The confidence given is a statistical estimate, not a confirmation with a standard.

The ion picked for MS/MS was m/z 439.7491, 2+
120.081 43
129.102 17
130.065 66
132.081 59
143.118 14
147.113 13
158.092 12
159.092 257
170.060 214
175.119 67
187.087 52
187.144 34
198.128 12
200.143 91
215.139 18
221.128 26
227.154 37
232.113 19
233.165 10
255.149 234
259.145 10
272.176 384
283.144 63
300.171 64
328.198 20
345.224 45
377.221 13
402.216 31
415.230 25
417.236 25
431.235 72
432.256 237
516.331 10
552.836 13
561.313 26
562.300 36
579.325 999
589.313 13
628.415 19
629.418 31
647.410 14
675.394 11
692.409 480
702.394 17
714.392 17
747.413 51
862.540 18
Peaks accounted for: 175.119 is y1 | 345.224 is y3 | 432.256 is y4 | 579.325 is y5 | 692.409 is y6 | 300.171 is b2 | 158.092 is y1-NH3 | 328.198 is y3-NH3 | 415.230 is y4-NH3 | 561.313 is y5-H2O | 562.300 is y5-NH3 | 272.176 is a2 | 431.235 is precursor-NH3²⁺ | 120.081 is Imm-F | 159.092 is Imm-W
Ranked matches: {"WLFSGIR": "99%"}
Modified residues: none | Precursor error: +3.0 ppm | Intensity explained: 69% | Cleavages seen: 5 of 6 | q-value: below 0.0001 | Protein's organism: Cellulophaga lytica | Measured neutral mass: 877.484 Da | Order not shown by the fragments: G5-I6

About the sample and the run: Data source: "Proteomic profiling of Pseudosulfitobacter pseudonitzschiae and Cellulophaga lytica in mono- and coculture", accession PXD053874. Species listed for the study: Cellulophaga lytica and Pseudosulfitobacter pseudonitzschiae. Experimental condition: material: cells from agar colonies; medium: RMAR agar (1.2% agar). Enzyme: trypsin. Instrument and fragmentation method: Orbitrap Exploris 480, HCD.